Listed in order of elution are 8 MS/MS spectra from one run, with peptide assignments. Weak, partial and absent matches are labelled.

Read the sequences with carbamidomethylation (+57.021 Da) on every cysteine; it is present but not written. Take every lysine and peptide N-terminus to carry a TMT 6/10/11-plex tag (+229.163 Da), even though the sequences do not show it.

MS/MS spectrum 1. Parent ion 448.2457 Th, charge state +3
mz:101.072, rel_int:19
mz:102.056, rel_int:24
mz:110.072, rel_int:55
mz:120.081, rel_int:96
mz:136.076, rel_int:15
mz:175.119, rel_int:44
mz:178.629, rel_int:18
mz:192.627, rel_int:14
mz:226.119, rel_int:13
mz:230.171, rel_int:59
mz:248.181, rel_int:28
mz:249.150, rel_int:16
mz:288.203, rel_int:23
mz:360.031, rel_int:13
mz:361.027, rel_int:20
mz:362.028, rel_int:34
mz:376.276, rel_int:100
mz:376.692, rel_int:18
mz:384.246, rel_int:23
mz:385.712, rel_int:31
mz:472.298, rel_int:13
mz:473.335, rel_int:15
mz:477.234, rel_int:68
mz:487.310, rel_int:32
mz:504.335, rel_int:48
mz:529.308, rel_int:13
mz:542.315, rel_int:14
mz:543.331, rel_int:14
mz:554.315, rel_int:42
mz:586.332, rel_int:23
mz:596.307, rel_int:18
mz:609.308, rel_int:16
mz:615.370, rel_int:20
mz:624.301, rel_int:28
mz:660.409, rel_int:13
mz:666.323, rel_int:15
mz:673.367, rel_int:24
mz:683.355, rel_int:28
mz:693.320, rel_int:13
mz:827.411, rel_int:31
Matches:
1) SCFSQQK, probable, 95%
Marked peaks: y1 376.276 | y2 504.335 | b2 477.234 | b3 624.301 | y2-NH3 487.310 | y3-NH3 615.370 | b4-H2O 693.320 | a3 596.307 | imm Q 101.072 | imm F 120.081 | cleaved tag 230.171

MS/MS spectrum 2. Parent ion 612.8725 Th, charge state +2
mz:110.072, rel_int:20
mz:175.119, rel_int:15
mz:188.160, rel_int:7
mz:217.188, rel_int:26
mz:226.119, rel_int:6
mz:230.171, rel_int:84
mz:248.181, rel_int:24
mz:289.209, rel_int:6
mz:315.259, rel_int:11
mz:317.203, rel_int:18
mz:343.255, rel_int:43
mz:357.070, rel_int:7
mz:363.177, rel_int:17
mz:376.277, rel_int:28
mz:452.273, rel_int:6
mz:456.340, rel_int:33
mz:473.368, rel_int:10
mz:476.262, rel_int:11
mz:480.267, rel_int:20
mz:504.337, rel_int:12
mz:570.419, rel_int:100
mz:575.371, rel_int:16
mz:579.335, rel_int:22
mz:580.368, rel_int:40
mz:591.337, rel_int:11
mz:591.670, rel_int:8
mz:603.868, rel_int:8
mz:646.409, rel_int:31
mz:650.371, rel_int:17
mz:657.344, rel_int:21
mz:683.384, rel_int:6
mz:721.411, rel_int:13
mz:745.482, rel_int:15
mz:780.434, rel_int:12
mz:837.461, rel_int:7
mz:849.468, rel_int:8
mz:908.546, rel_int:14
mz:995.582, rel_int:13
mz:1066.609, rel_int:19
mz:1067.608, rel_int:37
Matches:
1) SYVAAQK, secure, 99%
Marked peaks: y1 376.277 | y2 504.337 | y3 575.371 | y4 646.409 | y5 745.482 | y6 908.546 | b1 317.203 | b2 480.267 | b3 579.335 | b4 650.371 | b5 721.411 | b6 849.468 | a1 289.209 | a2 452.273 | parent-H2O²⁺ 603.868 | cleaved tag 230.171

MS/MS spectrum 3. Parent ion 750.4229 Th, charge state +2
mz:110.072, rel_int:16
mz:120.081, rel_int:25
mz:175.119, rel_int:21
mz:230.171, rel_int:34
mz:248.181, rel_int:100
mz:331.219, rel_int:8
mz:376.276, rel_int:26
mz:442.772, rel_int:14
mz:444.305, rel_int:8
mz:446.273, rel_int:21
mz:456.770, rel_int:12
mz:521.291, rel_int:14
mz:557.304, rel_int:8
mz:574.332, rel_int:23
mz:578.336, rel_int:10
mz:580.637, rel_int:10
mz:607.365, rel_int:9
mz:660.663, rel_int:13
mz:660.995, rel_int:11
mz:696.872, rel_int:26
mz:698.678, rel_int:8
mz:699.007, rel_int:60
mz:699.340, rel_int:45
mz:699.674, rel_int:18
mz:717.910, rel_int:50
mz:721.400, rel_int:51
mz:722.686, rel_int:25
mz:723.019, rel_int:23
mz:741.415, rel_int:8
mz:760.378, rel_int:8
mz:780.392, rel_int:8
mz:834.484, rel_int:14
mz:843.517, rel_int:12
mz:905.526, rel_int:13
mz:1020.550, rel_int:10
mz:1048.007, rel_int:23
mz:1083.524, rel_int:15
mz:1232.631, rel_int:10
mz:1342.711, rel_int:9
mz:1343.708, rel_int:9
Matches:
1) TLYISDSDK, probable, 90%
Marked peaks: y1 376.276 | y3 578.336 | y5 780.392 | b1 331.219 | b2 444.305 | b3 607.365 | parent-H2O²⁺ 741.415 | cleaved tag 230.171

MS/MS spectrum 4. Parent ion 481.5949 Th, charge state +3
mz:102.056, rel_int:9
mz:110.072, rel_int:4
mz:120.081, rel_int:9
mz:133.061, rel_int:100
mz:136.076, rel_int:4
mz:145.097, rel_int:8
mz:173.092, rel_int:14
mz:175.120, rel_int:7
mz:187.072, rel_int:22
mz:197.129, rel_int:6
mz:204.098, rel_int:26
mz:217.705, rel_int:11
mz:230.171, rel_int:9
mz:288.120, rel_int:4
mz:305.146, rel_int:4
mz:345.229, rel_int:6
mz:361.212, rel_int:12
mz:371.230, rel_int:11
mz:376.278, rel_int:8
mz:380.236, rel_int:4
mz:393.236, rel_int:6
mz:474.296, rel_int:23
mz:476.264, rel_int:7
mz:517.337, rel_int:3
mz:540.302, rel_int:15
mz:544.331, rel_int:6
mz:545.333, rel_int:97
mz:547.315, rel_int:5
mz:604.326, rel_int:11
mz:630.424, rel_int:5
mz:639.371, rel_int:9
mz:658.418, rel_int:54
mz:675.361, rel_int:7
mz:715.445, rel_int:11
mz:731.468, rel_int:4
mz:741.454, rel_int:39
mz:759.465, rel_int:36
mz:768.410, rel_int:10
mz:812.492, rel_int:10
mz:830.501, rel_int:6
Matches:
1) YFVEAGAMAVR, probable, 90%
Marked peaks: y1 175.120 | y3 345.229 | y4 476.264 | y6 604.326 | y7 675.361 | b1 393.236 | b2 540.302 | b3 639.371 | b4 768.410 | imm E 102.056 | imm F 120.081 | imm Y 136.076 | cleaved tag 230.171

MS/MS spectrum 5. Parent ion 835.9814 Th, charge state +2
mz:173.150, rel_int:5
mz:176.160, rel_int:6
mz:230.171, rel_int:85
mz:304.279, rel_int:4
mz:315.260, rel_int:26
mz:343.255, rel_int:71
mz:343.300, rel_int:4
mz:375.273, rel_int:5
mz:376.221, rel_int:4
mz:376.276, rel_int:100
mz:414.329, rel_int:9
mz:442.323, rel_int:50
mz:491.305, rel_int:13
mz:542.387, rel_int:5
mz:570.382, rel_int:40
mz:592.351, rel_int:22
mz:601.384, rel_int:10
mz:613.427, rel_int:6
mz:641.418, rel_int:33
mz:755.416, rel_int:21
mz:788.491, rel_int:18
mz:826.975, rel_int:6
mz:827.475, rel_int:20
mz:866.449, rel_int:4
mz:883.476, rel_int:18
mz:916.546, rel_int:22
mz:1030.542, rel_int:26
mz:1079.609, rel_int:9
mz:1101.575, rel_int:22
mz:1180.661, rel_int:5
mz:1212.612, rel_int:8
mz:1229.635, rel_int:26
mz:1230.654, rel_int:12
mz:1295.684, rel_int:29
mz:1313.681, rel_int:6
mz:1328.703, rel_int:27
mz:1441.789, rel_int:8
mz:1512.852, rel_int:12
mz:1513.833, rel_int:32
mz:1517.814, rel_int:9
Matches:
1) LVQAFQYTDK, secure, 99%
Marked peaks: y1 376.276 | y2 491.305 | y3 592.351 | y4 755.416 | y5 883.476 | y6 1030.542 | y7 1101.575 | y8 1229.635 | y9 1328.703 | b1 343.255 | b2 442.323 | b3 570.382 | b4 641.418 | b5 788.491 | b6 916.546 | b7 1079.609 | b8 1180.661 | b9 1295.684 | y5-NH3 866.449 | y8-NH3 1212.612 | a1 315.260 | a2 414.329 | a3 542.387 | a4 613.427 | parent-H2O²⁺ 826.975 | parent-NH3²⁺ 827.475 | cleaved tag 230.171

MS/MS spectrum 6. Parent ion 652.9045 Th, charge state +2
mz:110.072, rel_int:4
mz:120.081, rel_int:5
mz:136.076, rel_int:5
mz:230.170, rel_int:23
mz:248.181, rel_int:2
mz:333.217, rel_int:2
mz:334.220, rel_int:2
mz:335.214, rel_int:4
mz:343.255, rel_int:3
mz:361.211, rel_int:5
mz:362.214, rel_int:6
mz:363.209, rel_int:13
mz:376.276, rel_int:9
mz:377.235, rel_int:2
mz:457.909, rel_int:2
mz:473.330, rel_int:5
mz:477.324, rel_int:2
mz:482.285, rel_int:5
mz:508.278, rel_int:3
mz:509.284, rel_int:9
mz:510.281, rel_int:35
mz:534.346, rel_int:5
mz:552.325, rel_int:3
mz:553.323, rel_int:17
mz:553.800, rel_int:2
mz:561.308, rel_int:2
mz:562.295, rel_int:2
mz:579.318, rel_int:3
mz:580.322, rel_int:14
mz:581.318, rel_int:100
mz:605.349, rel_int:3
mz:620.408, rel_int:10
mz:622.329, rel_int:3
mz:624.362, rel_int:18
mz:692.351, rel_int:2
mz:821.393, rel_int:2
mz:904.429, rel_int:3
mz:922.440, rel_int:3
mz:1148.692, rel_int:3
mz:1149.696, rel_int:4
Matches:
1) DLFGGLPK, uncertain, 60%
2) IRSNAGTK, outside chance, 10%
Marked peaks under the best match: y1 376.276 | y2 473.330 | b3 605.349 | imm F 120.081 | cleaved tag 230.170

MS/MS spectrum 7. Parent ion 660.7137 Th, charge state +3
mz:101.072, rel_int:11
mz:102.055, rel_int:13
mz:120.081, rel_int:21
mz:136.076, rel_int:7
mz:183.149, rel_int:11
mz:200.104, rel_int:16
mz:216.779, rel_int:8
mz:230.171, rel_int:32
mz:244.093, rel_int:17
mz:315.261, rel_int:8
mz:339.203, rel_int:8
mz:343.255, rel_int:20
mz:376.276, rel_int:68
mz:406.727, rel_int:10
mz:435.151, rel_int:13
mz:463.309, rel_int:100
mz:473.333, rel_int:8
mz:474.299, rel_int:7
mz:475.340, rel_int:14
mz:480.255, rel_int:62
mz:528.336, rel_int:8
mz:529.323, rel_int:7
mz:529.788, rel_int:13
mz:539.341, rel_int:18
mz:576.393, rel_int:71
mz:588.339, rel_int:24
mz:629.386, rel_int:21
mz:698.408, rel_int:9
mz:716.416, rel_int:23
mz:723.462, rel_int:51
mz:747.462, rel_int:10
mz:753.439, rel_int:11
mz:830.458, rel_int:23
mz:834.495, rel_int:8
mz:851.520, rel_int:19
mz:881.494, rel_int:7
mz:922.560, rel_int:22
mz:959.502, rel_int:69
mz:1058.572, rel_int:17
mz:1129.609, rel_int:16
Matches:
1) IAGGTSNEVAQFLSK, secure, 99%
Marked peaks: y1 376.276 | y2 463.309 | y3 576.393 | y4 723.462 | y5 851.520 | y6 922.560 | b1 343.255 | b4 528.336 | b5 629.386 | b6 716.416 | b7 830.458 | b8 959.502 | b9 1058.572 | b10 1129.609 | y5-NH3 834.495 | b6-H2O 698.408 | a1 315.261 | AQ internal 200.104 | NE internal 244.093 | imm Q 101.072 | imm E 102.055 | imm F 120.081 | cleaved tag 230.171

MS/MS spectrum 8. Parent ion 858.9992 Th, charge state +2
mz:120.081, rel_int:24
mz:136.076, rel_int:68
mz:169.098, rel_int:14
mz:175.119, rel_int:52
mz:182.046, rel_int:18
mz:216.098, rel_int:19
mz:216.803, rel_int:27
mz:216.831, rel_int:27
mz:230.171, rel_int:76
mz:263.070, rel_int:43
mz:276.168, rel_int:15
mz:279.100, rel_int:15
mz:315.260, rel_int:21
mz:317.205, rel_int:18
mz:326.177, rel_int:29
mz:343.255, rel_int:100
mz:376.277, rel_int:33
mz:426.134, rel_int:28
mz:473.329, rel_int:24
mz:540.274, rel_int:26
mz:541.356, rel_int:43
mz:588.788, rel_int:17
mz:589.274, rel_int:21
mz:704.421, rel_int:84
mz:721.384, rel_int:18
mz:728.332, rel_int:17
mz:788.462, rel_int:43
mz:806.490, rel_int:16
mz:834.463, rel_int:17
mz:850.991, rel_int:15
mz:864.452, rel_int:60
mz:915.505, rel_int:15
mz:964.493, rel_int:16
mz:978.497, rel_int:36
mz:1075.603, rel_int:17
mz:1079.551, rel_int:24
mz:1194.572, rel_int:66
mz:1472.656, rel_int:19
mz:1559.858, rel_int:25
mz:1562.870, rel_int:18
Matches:
1) SFQEILQIVSPAR, probable, 90%
Marked peaks: y1 175.119 | b1 317.205 | b4 721.384 | b5 834.463 | b7 1075.603 | y3-NH3 326.177 | imm F 120.081 | cleaved tag 230.171

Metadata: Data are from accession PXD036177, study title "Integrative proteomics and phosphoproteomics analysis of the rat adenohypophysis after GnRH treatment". Sampled organism(s): Rattus norvegicus. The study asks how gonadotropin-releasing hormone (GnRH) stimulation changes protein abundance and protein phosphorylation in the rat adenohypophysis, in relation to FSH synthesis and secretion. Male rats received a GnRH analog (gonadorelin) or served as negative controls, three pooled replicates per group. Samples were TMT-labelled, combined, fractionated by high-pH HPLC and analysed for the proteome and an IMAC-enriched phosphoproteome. Sample details: material: adenohypophysis; multiplexed conditions: negative control and GnRH (gonadorelin) treated. Cleaved with trypsin. Fragmentation: HCD; instrument: Q Exactive HF.